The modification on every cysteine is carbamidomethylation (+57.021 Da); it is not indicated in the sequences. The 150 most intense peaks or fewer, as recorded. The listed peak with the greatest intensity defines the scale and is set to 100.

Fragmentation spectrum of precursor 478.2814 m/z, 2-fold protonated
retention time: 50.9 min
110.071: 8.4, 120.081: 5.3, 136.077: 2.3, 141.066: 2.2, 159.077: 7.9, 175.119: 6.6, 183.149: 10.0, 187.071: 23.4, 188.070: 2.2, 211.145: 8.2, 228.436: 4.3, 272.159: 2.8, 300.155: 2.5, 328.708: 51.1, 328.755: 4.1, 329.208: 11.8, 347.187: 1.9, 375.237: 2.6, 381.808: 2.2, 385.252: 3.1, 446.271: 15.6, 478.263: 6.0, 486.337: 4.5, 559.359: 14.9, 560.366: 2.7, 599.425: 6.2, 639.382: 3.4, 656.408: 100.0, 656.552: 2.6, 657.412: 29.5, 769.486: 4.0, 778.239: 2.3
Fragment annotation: y6 656.41; y6^2 328.71; y6 isotope 657.41; b2 187.07; y4 446.27; y5 559.36; y6^2 isotope 329.21; int. IP-CO 183.15; int. IP 211.15; a2 159.08; y1 175.12; y7 769.49; y6-NH3 639.38; y7^2 385.25; a3 272.16; y5 isotope 560.37; y3 375.24; b3 300.16
Shortlist:
  GEIPLASLR (0.99)
Modified residues: none; Chemical formula: C42H74N12O13; Calculated monoisotopic mass: 954.5498 Da; Intensity explained: 85%; Bonds covered: 6 of 8; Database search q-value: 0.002; Protein: Collagen type VIII alpha 1 chain (Col8a1, D4AC70); Position in protein: 110-118; Taxon: Rattus norvegicus; Measured neutral mass: 954.548 Da

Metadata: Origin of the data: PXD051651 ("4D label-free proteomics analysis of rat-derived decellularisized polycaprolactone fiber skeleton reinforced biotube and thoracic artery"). This one is from Rattus norvegicus. The sample: material: decellularized polycaprolactone fiber reinforced biotube. Proteins were cut into peptides with trypsin. Spectra were recorded on Orbitrap Fusion using HCD fragmentation.